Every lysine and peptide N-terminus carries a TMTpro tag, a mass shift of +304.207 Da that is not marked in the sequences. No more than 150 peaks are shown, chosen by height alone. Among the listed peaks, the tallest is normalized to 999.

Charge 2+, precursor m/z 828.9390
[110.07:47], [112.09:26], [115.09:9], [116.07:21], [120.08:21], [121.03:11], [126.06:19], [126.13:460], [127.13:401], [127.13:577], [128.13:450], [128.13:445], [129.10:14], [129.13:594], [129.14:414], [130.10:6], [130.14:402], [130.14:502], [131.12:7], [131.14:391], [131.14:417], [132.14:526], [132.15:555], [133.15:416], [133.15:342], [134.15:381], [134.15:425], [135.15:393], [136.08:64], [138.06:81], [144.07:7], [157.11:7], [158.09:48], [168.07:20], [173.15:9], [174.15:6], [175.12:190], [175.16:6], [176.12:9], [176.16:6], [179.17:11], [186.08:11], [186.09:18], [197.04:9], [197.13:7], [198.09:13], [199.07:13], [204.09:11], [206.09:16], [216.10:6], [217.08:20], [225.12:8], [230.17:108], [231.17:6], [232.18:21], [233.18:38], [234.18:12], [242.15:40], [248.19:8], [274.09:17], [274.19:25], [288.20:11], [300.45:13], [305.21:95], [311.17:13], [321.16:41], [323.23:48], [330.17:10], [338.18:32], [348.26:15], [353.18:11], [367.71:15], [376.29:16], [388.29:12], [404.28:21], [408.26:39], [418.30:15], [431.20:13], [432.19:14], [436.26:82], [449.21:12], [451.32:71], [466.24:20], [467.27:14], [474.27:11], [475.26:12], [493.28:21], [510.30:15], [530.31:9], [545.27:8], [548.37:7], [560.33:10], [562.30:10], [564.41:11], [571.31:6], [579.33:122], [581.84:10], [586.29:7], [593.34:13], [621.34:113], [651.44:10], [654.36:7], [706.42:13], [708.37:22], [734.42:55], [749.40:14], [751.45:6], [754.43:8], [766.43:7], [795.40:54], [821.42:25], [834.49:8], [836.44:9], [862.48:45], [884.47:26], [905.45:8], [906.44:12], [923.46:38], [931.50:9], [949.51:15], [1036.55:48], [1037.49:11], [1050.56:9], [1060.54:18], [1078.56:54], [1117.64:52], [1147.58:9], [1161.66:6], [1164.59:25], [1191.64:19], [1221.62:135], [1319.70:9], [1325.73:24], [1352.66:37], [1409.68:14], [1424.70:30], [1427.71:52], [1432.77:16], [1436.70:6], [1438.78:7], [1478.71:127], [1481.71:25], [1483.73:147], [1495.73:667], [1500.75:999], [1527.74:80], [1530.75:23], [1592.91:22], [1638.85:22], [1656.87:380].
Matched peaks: 175.12 -> y1 +R | 338.18 -> y2 +Y | 466.24 -> y3 +Q | 579.33 -> y4 +L | 708.37 -> y5 +E | 795.40 -> y6 +S | 923.46 -> y7 +Q | 1036.55 -> y8 +L | 1164.59 -> y9 +Q | 1221.62 -> y10 +G | 436.26 -> b1 +M | 493.28 -> b2 +G | 621.34 -> b3 +Q | 734.42 -> b4 +L | 862.48 -> b5 +Q | 949.51 -> b6 +S | 1078.56 -> b7 +E | 1191.64 -> b8 +L | 1319.70 -> b9 +Q | 157.11 -> y1-H2O | 158.09 -> y1-NH3 | 321.16 -> y2-NH3 | 449.21 -> y3-NH3 | 562.30 -> y4-NH3 | 905.45 -> y7-H2O | 906.44 -> y7-NH3 | 1147.58 -> y9-NH3 | 931.50 -> b6-H2O | 1060.54 -> b7-H2O | 408.26 -> a1 | 593.34 -> a3 | 706.42 -> a4 | 834.49 -> a5 | 1050.56 -> a7 | 1656.87 -> precursor | 330.17 -> int SEL | 112.09 -> imm. R-NH3 | 136.08 -> imm. Y | 305.21 -> whole tag | 126.13 -> reporter ion | 127.13 -> reporter ion | 127.13 -> reporter ion | 128.13 -> reporter ion | 128.13 -> reporter ion | 129.13 -> reporter ion | 129.14 -> reporter ion | 130.14 -> reporter ion | 130.14 -> reporter ion | 131.14 -> reporter ion | 131.14 -> reporter ion | 132.14 -> reporter ion | 132.15 -> reporter ion | 133.15 -> reporter ion | 133.15 -> reporter ion | 134.15 -> reporter ion | 134.15 -> reporter ion | 135.15 -> reporter ion | 176.12 -> y1 M+1
Match: MGQLQSELQYR, firm
Modifications: only the fixed ones
Calculated monoisotopic mass: 1655.8626 Da
Explained intensity: 74%
Source protein: Nebulin-related-anchoring protein (NRAP, Q86VF7)
Position in protein: 1337-1347
Organism: Homo sapiens
Measured neutral mass: 1655.863 Da
Order taken from the database: none

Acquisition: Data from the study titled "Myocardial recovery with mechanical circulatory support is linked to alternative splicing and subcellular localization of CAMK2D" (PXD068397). Species sampled: Homo sapiens. Proteolysis: trypsin. Instrument of acquisition: Q Exactive HF-X. Note that fragments of known charge are reported as if singly charged.